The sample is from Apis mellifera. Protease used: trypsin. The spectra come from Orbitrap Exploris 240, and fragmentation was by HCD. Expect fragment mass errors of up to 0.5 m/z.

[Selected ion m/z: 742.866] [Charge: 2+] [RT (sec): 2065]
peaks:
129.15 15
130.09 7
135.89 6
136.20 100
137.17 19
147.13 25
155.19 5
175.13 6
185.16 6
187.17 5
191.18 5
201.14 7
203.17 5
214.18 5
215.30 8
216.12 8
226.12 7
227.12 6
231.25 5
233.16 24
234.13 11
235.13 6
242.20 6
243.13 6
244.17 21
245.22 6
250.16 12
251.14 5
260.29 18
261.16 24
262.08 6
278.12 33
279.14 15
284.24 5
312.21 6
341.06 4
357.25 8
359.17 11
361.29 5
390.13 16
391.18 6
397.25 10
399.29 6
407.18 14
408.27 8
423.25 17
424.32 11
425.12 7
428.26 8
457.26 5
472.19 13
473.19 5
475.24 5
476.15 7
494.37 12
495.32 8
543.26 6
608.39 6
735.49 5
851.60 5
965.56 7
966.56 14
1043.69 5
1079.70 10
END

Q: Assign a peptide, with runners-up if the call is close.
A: YNELDDQLAYLK - 99%

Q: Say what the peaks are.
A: y1-H2O at 129.15, y1 at 147.13, y2-H2O at 242.20, a2 at 250.16, y2 at 260.29, b2-NH3 at 261.16, b2 at 278.12, b3-NH3 at 390.13, b3-NH3 isotope at 391.18, b3 at 407.18, y3 at 423.25, y4 at 494.37, y6 at 735.49, y8 at 965.56

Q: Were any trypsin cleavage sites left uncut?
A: Missed sites: 0.

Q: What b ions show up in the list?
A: b2 and b3.

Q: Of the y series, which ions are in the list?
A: y1, y2, y3, y4, y6 and y8.

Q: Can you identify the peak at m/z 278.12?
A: You are looking at b2 at m/z 278.12, which corresponds to the first 2 residues (YN), charge 1+.